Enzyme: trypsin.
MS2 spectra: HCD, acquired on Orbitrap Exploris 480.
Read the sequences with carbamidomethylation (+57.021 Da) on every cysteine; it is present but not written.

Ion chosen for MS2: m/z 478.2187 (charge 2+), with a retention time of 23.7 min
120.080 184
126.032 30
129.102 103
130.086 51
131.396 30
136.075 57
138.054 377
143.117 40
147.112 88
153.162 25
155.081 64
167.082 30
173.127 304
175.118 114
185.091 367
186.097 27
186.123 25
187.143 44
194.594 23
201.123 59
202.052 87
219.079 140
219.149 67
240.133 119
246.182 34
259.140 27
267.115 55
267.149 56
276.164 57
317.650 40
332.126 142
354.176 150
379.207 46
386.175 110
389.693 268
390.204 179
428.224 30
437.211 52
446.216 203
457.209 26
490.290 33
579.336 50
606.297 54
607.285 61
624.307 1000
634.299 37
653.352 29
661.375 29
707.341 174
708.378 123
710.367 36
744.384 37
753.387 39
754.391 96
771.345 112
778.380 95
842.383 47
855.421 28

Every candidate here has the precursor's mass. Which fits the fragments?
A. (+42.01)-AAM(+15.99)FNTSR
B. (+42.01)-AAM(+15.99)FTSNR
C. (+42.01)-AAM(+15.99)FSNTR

C = (+42.01)-AAM(+15.99)FSNTR. Matched b and y fragment ions: 7 for A, 7 for B and 9 for C.

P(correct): 0.99
Assignments: 624.307 [y5], 185.091 [b2], 446.216 [p-CH4SO^2], 120.080 [F immonium], 390.204 [y3], 707.341 [y6-CH4SO], 354.176 [y6-CH4SO^2], 332.126 [b3], 219.079 [internal AM(+15.99)], 175.118 [y1], 771.345 [y6], 386.175 [y6^2], 778.380 [y7-CH4SO], 607.285 [y5-NH3], 276.164 [y2], 606.297 [y5-H2O], 842.383 [y7], 167.082 [b2-H2O], 186.097 [b2 M+1], 259.140 [y2-NH3]